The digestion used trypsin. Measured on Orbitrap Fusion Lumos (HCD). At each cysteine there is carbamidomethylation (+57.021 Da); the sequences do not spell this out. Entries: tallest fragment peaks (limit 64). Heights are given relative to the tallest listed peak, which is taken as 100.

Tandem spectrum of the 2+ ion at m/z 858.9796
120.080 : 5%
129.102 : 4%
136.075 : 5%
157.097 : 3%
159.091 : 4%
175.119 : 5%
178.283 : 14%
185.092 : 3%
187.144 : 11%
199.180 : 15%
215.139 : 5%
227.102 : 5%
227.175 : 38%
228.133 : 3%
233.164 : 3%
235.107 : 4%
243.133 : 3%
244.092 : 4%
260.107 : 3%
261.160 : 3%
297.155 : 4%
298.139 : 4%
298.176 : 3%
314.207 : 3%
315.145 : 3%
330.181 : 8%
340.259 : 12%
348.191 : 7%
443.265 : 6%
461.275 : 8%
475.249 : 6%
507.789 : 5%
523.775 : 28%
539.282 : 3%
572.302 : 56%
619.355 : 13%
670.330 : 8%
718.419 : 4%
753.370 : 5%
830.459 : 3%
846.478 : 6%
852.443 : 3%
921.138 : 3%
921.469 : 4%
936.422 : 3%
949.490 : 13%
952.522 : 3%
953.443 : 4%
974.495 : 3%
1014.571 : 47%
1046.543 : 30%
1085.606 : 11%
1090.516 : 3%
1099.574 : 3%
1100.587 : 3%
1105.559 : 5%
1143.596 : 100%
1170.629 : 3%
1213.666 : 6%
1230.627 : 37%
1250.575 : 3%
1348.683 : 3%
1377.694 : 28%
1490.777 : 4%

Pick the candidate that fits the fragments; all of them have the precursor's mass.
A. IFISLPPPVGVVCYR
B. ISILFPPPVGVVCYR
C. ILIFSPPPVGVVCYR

Pick C, ILIFSPPPVGVVCYR. In terms of matched b and y ions, the counts are 11 for A, 10 for B and 14 for C.

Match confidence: 99%
Peak labels: 120.080 immonium F; 129.102 int(VG-CO); 136.075 immonium Y; 157.097 int(VG); 175.119 y1; 185.092 int(SP); 199.180 a2; 227.175 b2; 233.164 int(IF-CO); 235.107 int(FS); 260.107 int(VC); 261.160 int(IF); 330.181 int(IFS-H2O); 340.259 b3; 348.191 int(IFS); 461.275 int(LIFS); 475.249 y8^2; 523.775 y9^2; 572.302 y10^2; 753.370 y6; 852.443 y7; 949.490 y8; 1046.543 y9; 1143.596 y10; 1230.627 y11; 1377.694 y12; 1490.777 y13